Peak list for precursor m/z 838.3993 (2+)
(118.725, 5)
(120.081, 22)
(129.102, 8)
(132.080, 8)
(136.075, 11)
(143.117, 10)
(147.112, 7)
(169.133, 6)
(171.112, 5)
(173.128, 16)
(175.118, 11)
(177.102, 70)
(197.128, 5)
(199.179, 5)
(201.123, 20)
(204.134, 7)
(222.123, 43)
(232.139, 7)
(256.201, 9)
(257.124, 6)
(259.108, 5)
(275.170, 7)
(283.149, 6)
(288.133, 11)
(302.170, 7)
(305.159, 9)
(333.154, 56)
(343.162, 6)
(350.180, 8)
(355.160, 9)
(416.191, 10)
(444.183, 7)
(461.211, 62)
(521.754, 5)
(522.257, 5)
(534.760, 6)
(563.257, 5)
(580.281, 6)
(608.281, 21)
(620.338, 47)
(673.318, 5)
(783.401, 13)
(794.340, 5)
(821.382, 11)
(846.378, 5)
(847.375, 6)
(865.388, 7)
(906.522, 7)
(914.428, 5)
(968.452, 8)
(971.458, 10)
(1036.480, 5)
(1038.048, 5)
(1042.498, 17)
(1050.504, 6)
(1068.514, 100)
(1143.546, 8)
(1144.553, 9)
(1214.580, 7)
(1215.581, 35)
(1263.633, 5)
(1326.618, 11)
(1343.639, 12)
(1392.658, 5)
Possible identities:
1) [Carbamidomethyl]-FQQFPGMYPTFAGK (prob. 70%)
Matched peaks:
147.112  y1
204.134  y2
275.170  y3
620.338  y6
783.401  y7
971.458  y9
1068.514  y10
534.760  y10++
1215.581  y11
1343.639  y12
333.154  b2
461.211  b3
608.281  b4
129.102  y1-H2O
1050.504  y10-H2O
1326.618  y12-NH3
444.183  b3-NH3
177.102  a1
305.159  a2
580.281  a4
257.124  int(QQ)
120.081  imm F
136.075  imm Y

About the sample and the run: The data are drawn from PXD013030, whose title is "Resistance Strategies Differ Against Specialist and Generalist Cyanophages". Recorded for this sample: organism: Synechococcus; treatment: cyanophage infection. Protease used: trypsin. Which instrument and fragmentation? Q Exactive and HCD.